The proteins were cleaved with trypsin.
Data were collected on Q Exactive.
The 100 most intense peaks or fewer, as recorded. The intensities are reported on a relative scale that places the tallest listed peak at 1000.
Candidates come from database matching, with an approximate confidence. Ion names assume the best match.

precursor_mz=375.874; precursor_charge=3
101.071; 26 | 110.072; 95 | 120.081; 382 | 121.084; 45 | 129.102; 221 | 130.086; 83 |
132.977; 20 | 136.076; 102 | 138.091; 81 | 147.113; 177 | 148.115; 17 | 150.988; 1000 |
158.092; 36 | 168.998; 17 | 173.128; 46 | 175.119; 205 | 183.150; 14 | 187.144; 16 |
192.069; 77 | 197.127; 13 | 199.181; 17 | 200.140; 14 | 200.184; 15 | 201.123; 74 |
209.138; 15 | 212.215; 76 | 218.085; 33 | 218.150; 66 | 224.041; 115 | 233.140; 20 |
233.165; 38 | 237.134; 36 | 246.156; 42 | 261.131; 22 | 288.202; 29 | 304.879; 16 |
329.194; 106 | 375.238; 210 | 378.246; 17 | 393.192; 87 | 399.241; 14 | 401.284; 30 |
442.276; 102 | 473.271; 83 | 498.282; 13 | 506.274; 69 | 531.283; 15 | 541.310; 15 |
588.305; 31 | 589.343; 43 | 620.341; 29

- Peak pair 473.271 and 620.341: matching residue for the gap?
  Gap 147.070: phenylalanine (F), residue mass 147.068.

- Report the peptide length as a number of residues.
  10 residues.

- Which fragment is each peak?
  y1 at 175.119; y2 at 246.156; y3 at 393.192; y4 at 506.274; b5 at 473.271; b6 at 620.341; y1-NH3 at 158.092; y3-CH4SO at 329.194; y4-CH4SO at 442.276; y5-CH4SO at 589.343; imm(F) at 120.081; imm(F) iso1 at 121.084

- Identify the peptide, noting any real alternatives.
  KTSGVFIM(+15.99)AR 99%

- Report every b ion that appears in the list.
  b5 and b6.

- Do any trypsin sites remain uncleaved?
  Cleavage did not occur after K1; the total is 1.

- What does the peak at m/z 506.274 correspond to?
  m/z 506.274 corresponds to y4, i.e. the last 4 residues (IMAR), charge 1+.